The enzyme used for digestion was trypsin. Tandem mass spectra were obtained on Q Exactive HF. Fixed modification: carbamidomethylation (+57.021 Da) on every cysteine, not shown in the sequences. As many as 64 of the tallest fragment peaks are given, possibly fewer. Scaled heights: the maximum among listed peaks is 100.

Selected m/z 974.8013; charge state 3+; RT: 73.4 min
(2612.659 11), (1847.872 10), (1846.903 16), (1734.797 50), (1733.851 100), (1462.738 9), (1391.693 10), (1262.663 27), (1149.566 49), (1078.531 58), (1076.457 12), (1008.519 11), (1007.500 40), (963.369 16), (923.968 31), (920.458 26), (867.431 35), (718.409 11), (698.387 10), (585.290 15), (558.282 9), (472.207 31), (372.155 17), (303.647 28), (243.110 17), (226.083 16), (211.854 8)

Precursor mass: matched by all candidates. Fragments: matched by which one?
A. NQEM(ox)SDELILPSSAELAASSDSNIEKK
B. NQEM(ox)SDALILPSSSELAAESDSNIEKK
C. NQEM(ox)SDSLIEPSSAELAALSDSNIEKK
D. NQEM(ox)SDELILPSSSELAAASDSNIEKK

A, namely NQEM(ox)SDELILPSSAELAASSDSNIEKK. Series b and y, matched ions: 16 for A, 4 for B, 4 for C and 11 for D.

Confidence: very high, 99%
Peak identities:
718.409  y6+
920.458  y8+
1007.500  y9+
1078.531  y10+
1149.566  y11+
1262.663  y12+
1391.693  y13+
1462.738  y14+
1733.851  y17+
867.431  y17++
1846.903  y18+
923.968  y18++
243.110  b2+
372.155  b3+
963.369  b8+
1076.457  b9+
226.083  b2-NH3+
472.207  internal PSSAE
585.290  internal PSSAEL